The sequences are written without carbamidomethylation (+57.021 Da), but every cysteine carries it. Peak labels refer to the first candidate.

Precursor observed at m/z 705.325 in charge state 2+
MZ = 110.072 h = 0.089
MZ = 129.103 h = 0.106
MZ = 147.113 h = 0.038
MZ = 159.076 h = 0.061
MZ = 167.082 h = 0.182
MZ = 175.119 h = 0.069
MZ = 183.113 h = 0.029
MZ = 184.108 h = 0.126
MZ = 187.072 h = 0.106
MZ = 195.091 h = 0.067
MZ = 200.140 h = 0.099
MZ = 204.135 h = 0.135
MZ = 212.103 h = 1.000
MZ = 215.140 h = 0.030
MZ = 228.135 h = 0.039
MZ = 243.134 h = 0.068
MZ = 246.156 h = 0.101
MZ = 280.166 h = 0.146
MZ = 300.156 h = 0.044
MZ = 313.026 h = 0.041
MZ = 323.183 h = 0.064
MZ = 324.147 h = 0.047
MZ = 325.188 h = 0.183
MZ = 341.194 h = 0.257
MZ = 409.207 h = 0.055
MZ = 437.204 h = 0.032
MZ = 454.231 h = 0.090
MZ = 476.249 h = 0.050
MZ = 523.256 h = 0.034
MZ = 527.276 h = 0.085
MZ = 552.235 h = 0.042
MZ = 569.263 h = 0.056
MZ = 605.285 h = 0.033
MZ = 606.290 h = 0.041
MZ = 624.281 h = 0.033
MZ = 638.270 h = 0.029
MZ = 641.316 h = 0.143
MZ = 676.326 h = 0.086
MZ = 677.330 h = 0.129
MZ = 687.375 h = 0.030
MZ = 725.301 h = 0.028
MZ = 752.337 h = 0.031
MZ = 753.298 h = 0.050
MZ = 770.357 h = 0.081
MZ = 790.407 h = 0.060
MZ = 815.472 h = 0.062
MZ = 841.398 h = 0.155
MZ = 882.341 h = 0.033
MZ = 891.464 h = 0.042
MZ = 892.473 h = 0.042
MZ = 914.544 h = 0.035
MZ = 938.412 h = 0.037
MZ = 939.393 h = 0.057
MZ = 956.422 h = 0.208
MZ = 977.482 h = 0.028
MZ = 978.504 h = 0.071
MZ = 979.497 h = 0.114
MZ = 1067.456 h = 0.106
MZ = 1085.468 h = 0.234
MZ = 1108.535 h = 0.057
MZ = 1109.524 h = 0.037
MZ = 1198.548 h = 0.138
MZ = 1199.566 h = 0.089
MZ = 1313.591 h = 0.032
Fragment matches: 212.10 b2, 341.19 y3, 1085.47 y9, 956.42 y8, 325.19 b3, 841.40 y7, 641.32 y5, 1198.55 y10, 204.14 y2, 184.11 a2, 187.07 int. DA, 1067.46 y9-18, 129.10 y1-18, 200.14 int. NI-28, 454.23 b4, 110.07 H immonium, 527.28 y4, 770.36 y6, 243.13 int. IE, 323.18 y3-18, 159.08 int. DA-28, 939.39 y8-17, 569.26 b5, 324.15 int. WH, 552.24 b5-17, 228.14 int. NI, 147.11 y1, 938.41 y8-18, 437.20 b4-17, 215.14 int. IE-28
Match: PNIEDAENWHGK
Certainty: 99%
Chemical formula: C61H88N18O21; Matched intensity: 66%; Backbone bonds with an ion: 10 of 11; Protein: Transketolase-like protein 2 (TKTL2, Q9H0I9); Protein positions: 253-264; Taxon: Homo sapiens; Order not fixed by the main ion series: P1-N2

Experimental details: The sample originates from Homo sapiens. The spectra were recorded with HCD fragmentation.